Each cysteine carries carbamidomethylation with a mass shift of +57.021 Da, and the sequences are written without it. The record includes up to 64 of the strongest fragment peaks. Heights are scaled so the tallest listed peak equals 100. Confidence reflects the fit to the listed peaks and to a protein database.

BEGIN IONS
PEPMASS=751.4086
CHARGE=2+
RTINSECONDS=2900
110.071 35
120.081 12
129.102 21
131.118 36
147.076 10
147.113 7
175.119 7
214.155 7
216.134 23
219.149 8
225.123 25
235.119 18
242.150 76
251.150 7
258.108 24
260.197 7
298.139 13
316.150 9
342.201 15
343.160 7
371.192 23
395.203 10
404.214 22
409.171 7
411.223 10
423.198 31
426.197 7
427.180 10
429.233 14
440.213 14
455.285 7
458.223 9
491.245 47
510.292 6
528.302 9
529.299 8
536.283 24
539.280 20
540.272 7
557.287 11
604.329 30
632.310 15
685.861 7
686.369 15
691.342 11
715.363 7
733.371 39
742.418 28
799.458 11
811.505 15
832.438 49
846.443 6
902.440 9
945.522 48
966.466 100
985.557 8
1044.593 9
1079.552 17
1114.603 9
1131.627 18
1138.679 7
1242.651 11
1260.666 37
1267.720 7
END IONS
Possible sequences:
#1 LQESVIVEISKEQ (high, 99%)
Modified residues: none
Molecular formula: C65H112N16O24
Precursor error: -0.6 ppm
Intensity explained: 54%
Backbone bonds with an ion: 10 of 12
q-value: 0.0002
Termini: one end was not made by the enzyme
Residues whose order the peaks leave open: L1-Q2, K11-E12
Explained peaks: 147.076: y(1)+, 214.155: a(2)+, 216.134: int. SK, 225.123: b(2)-NH3+, 242.150: b(2)+, 258.108: y(2)-H2O+, 298.139: int. ESV-H2O, 316.150: int. ESV, 342.201: int. IVE, 371.192: b(3)+, 404.214: y(3)+, 429.233: int. ESVI, 440.213: b(4)-H2O+, 455.285: int. IVEI, 458.223: b(4)+, 491.245: y(4)+, 529.299: a(5)+, 539.280: b(5)-H2O+, 557.287: b(5)+, 604.329: y(5)+, 685.861: y(12)-H2O++, 715.363: y(6)-H2O+, 733.371: y(6)+, 832.438: y(7)+, 945.522: y(8)+, 1044.593: y(9)+, 1114.603: y(10)-NH3+, 1131.627: y(10)+, 1242.651: y(11)-H2O+, 1260.666: y(11)+

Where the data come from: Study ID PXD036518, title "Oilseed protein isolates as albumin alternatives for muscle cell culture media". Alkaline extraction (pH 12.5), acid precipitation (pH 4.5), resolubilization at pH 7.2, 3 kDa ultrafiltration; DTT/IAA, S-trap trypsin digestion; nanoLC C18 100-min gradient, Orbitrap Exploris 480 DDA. Recorded for this sample: organism: Glycine max; material: soybean protein isolate; extract: alkaline extraction, acid precipitation, soluble at pH 7.2, ultrafiltration 3 kDa. Protease for the digest: trypsin. Setup: Orbitrap Exploris 480, HCD.